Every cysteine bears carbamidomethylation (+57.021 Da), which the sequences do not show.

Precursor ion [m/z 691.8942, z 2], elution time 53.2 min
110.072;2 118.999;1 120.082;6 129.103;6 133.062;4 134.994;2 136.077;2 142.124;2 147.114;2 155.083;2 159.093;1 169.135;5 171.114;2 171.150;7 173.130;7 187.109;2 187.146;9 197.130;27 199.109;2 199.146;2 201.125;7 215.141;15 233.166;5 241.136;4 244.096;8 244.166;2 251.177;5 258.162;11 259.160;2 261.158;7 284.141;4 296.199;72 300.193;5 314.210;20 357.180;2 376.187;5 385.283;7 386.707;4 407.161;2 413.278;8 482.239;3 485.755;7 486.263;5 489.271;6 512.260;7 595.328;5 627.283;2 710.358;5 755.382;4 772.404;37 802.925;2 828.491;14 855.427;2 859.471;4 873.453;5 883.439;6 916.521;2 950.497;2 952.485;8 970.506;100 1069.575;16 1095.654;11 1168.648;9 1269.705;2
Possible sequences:
- ITVVPTPWLDNK | 99%
Modifications: none | Elemental formula: C65H103N15O18 | Error: +9.6 ppm | Bond coverage: 9 of 11 | Organism: Homo sapiens | Neutral mass: 1381.774 Da | Residues the ladder does not order: I1-T2, P7-W8
Interpreted peaks: 970.506 y8, 296.199 b3-H2O, 772.404 y6, 197.130 b2-H2O, 314.210 b3, 1069.575 y9, 215.141 b2, 187.146 a2, 1168.648 y10, 413.278 b4, 485.755 y8++, 171.150 int VV-CO, 261.158 y2, 385.283 a4, 201.125 int TV, 173.130 int TV-CO, 489.271 y4, 129.103 y1-H2O, 873.453 y7, 710.358 int PTPWLD, 595.328 int PTPWL, 376.187 y3, 300.193 int TVV, 755.382 y6-NH3, 284.141 int PW, 386.707 y6++, 199.109 int PT, 147.114 y1, 171.114 int PT-CO, 199.146 int VV, 159.093 W immonium

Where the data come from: Source species: Homo sapiens. Fragmentation = HCD.